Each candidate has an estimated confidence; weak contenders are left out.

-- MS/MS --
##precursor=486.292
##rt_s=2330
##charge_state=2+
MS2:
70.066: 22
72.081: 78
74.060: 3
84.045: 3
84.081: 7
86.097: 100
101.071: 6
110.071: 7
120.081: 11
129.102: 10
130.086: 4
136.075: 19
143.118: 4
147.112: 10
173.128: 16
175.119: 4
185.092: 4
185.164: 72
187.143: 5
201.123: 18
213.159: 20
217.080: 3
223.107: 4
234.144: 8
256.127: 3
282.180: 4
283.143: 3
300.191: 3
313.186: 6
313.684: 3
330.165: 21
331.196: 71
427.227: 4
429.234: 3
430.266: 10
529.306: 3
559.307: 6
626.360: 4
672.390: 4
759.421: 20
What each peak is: 147.112 y1 +K, 234.144 y2 +S, 331.196 y3 +P, 759.421 y7, 213.159 b2 +LV, 129.102 y1-H2O, 130.086 y1-NH3, 313.186 y3-H2O, 185.164 a2, 185.092 internal SP, 217.080 internal ES, 429.234 internal IVES, 70.066 P immonium, 72.081 V immonium, 84.045 E-H2O immonium, 84.081 K-NH3 immonium, 86.097 L/I immonium
Best match: LVIVESPSK
Probability: 90%
Elemental formula: C44H78N10O14
Calculated mass: 970.5699 Da
Share of listed intensity explained: 73%
Bonds covered: 4 of 8
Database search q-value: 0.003
Source protein: DNA topoisomerase (PTTT1_LOCUS34125, A0A8J9SD72)
Position in protein: 1-9
Observed mass: 970.569 Da
Residues the ladder does not order: L1-V2, I3-S6

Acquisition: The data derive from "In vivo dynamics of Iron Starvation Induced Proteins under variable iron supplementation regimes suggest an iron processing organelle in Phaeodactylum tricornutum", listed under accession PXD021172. The origin of the sample is Phaeodactylum tricornutum. Sample details: material: cells. Enzymatic digestion was performed using trypsin. Acquisition was done on Q Exactive Plus.